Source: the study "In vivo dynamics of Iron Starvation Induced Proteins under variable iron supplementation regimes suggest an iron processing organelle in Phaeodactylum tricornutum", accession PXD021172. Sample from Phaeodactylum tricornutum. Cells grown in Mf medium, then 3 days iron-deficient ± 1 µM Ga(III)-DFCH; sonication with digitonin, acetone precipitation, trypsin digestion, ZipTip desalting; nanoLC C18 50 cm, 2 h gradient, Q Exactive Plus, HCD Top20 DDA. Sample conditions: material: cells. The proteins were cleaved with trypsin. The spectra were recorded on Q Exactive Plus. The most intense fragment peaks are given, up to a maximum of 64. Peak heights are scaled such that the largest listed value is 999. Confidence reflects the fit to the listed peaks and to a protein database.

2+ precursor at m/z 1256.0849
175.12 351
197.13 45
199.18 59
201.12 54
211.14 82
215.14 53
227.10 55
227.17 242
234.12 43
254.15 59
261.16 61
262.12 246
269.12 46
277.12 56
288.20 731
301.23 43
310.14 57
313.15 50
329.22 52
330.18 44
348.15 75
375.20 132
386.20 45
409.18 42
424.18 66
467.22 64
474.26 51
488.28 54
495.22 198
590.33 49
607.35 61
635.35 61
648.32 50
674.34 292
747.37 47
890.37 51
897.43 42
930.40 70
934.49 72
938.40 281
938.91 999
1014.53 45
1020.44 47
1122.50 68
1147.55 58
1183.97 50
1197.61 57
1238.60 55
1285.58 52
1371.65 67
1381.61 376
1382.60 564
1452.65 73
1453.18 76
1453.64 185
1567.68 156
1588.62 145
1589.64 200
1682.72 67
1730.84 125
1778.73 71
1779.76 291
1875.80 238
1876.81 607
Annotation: 175.12 = y1 +R | 288.20 = y2 +I | 474.26 = y4 +AD | 674.34 = y6 +AE | 1020.44 = y9 +C(+57.02)AD | 1381.61 = y12 +PYT | 1452.65 = y13 +A | 1567.68 = y14 +N(+0.98) | 1682.72 = y15 +D | 1779.76 = y16 +P | 890.37 = y16^2+ | 1876.81 = y17 +P | 938.91 = y17^2+ | 227.17 = b2 +LL | 488.28 = b4 +FN | 635.35 = b5 +F | 386.20 = y3-NH3 | 930.40 = y17-NH3^2+ | 199.18 = a2 | 234.12 = internal FN-CO | 261.16 = internal LF | 262.12 = internal FN | 310.14 = internal PPD | 375.20 = internal LFN | 409.18 = internal FNF | 1382.60 = y12 isotope
Candidates:
- LLFNFPPDN(+0.98)APYTC(+57.02)ADAEADIR 0.90
Molecular formula: C112H163N27O37S
Bonds covered: 13 of 21
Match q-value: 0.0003
Protein match: Peptidase C-terminal archaeal/bacterial domain-containing protein (PTTT1_LOCUS22653, A0A8J9T5K1)
Position in protein: 144-165
Organism: Phaeodactylum tricornutum